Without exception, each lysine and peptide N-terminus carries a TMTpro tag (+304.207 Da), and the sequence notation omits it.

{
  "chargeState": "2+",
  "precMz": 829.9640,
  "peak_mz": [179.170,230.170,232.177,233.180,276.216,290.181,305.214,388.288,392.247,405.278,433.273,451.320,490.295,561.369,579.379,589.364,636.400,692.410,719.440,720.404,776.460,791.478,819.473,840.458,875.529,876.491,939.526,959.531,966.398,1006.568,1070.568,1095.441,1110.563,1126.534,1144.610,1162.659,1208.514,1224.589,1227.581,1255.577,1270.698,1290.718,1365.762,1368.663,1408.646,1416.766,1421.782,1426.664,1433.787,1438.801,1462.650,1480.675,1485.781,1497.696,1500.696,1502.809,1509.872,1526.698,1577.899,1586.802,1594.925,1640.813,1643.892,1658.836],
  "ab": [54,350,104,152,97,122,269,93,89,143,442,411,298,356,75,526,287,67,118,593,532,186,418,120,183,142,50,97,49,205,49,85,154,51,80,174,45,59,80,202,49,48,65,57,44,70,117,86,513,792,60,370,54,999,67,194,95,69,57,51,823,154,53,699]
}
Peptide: QGVMVGM(ox)GQK, high
PTMs: oxidation on M7 | Formula: C58[13C]14H125N15[15N]4O20S2 | Calculated monoisotopic mass: 1657.9141 Da | Matched intensity: 44% | Cleavages seen: 9 of 9 | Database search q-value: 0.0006
Fragment annotation: y1+ at 451.320 | y2+ at 579.379 | y3+ at 636.400 | y5+ at 840.458 | y6+ at 939.526 | y7+ at 1070.568 | b1+ at 433.273 | b2+ at 490.295 | b3+ at 589.364 | b4+ at 720.404 | b5+ at 819.473 | b6+ at 876.491 | y4-CH4SO+ at 719.440 | y5-CH4SO+ at 776.460 | y6-CH4SO+ at 875.529 | y7-CH4SO+ at 1006.568 | y9-CH4SO+ at 1162.659 | b7-CH4SO+ at 959.531 | b9-CH4SO+ at 1144.610 | a1+ at 405.278 | a3+ at 561.369 | a4+ at 692.410 | a5+ at 791.478 | cleaved tag at 305.214

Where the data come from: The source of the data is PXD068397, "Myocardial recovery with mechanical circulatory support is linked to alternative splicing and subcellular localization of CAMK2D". Sample source (organism): Homo sapiens. The proteins underwent trypsin digestion. For these measurements the instrument was Q Exactive HF-X. Note that fragments of known charge are reported as if singly charged.